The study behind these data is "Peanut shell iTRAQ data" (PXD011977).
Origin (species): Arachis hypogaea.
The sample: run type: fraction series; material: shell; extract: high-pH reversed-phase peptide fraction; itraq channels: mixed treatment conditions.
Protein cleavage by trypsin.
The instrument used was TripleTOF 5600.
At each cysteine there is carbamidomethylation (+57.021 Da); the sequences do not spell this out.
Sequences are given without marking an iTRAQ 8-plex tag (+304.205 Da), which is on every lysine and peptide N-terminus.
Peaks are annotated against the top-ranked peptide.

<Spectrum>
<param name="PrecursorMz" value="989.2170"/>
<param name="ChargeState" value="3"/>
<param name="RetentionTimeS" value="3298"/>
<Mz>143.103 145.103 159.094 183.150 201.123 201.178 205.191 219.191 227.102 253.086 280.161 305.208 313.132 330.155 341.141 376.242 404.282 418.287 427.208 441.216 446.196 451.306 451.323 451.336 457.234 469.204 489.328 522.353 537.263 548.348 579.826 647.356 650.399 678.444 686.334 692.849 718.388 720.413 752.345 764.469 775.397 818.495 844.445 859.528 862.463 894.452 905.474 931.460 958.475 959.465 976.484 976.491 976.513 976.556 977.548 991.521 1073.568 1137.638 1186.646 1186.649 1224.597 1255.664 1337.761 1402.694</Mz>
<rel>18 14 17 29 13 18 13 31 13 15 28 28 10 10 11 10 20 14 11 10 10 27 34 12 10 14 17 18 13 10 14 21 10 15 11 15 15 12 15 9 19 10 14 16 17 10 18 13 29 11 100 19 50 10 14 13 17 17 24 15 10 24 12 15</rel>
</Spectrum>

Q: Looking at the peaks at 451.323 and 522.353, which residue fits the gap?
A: Spacing 71.030 -> alanine (A), residue mass 71.037.

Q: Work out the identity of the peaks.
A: {"451.323": "y1 +K", "522.353": "y2 +A", "764.469": "y4 +NQ", "1137.638": "y7 +FPE", "1337.761": "y9 +LS", "404.282": "b1 +V", "647.356": "b3 +EN", "862.463": "b6 +AGS", "976.491": "b7 +N", "1073.568": "b8 +P", "1186.646": "b9 +I", "1402.694": "b11 +SE", "844.445": "b6-H2O", "958.475": "b7-H2O", "959.465": "b7-NH3", "1255.664": "b10-H2O", "469.204": "int. PENQ"}

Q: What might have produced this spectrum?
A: VENAGSNPISEILLSFPENQAK - very high, 99%

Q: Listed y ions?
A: y1, y2, y4, y7 and y9.

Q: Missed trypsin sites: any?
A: No site was missed.

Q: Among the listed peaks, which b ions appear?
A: b1, b3, b6, b7, b8, b9 and b11.

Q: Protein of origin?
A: Dolichyl-diphosphooligosaccharide--protein glycosyltransferase subunit 1 (Ahy_A07g034914, A0A445CDB6), residues 51 to 72 (other genes whose proteins hold it: 1).